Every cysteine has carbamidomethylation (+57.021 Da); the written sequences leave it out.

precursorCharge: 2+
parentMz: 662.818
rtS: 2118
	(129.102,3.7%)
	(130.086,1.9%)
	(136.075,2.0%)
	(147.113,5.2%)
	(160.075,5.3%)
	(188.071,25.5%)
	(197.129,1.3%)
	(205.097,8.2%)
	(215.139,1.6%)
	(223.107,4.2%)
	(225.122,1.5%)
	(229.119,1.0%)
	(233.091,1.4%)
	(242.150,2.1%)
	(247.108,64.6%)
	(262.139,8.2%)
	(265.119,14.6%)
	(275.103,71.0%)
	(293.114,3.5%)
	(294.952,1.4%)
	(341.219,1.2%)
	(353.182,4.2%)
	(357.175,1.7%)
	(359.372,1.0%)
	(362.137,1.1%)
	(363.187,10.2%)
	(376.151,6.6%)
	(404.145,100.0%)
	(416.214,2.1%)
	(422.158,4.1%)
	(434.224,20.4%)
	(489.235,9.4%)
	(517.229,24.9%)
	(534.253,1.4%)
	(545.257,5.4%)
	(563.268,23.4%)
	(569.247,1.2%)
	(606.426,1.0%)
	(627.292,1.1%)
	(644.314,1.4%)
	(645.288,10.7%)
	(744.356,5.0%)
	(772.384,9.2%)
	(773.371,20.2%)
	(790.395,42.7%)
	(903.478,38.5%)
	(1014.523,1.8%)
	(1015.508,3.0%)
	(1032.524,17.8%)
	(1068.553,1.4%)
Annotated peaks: {"y_1 +K": 147.113, "y_2 +D": 262.139, "y_3 +T": 363.187, "y_4 +A": 434.224, "y_5 +E": 563.268, "y_7 +QV": 790.395, "y_8 +I": 903.478, "y_9 +E": 1032.524, "b_2 +(+42.01)-SY": 293.114, "b_3 +E": 422.158, "y_1-H2O": 129.102, "y_1-NH3": 130.086, "y_4-H2O": 416.214, "y_5-H2O": 545.257, "y_7-H2O": 772.384, "y_7-NH3": 773.371, "b_2-H2O": 275.103, "b_3-H2O": 404.145, "b_4-H2O": 517.229, "b_5-H2O": 645.288, "b_6-H2O": 744.356, "a_2": 265.119, "int. VE": 229.119, "int. IQ": 242.150, "int. IQV": 341.219, "int. QVE": 357.175, "int. YEIQ": 534.253, "imm. Y": 136.075}
Putative peptide: (+42.01)-SYEIQVEATDK
Conf.: very strong
Modifications: acetylation on the N-terminus | Monoisotopic mass: 1323.6194 Da | Explained intensity: 75% | Bonds covered: 8 of 10 | Protein: Protocadherin alpha-3 (PCDHA3, Q9Y5H8) | Position in protein: 315-325 | Residues whose order the peaks leave open: S1-Y2, Q5-V6

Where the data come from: The sample under study is from Homo sapiens. Protease: trypsin. Note that fragmentation was by HCD.